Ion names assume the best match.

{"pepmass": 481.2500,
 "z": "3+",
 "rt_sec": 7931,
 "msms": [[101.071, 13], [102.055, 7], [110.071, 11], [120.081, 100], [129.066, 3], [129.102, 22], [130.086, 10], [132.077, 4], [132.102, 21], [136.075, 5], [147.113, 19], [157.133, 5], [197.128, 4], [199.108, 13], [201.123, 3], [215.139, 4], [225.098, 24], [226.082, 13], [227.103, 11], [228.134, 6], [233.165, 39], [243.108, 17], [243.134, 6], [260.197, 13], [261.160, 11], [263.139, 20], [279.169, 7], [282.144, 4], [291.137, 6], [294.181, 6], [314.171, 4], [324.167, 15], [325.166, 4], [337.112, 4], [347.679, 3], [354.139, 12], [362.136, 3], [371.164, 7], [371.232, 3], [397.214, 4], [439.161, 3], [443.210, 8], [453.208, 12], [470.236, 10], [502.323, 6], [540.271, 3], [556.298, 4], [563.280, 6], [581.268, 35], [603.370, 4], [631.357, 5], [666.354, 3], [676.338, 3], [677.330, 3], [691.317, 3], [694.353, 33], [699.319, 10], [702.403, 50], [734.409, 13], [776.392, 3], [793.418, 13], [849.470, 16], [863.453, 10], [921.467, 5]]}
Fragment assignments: 132.102 = y1 +I; 279.169 = y2 +F; 225.098 = b2 +SH; 324.167 = b3 +V; 453.208 = b4 +E; 581.268 = b5 +Q; 291.137 = b5++; 694.353 = b6 +L; 347.679 = b6++; 793.418 = b7 +V; 397.214 = b7++; 261.160 = y2-H2O; 676.338 = b6-H2O; 677.330 = b6-NH3; 776.392 = b7-NH3; 666.354 = a6; 371.164 = internal QNQ; 470.236 = internal VQNQ; 101.071 = Imm-Q; 102.055 = Imm-E; 110.071 = Imm-H; 120.081 = Imm-F
Suggested sequence: SHVEQLVQNQFI, 0.99
Modifications: none | Molecular formula: C64H100N18O20 | Calculated mass: 1440.7361 Da | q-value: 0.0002 | Source protein: Threonine synthase-like 1 (THNSL1, Q8IYQ7) | Location: 732-743 | Neutral mass: 1440.728 Da

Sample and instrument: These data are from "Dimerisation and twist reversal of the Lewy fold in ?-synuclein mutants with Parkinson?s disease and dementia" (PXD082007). The sample under study is from Homo sapiens. Sample details: material: brain; extract: sarkosyl-insoluble fraction; method: label-free LC-MS/MS, Q Exactive Plus. Proteins were subjected to digestion with trypsin. MS2 fragmentation method: HCD.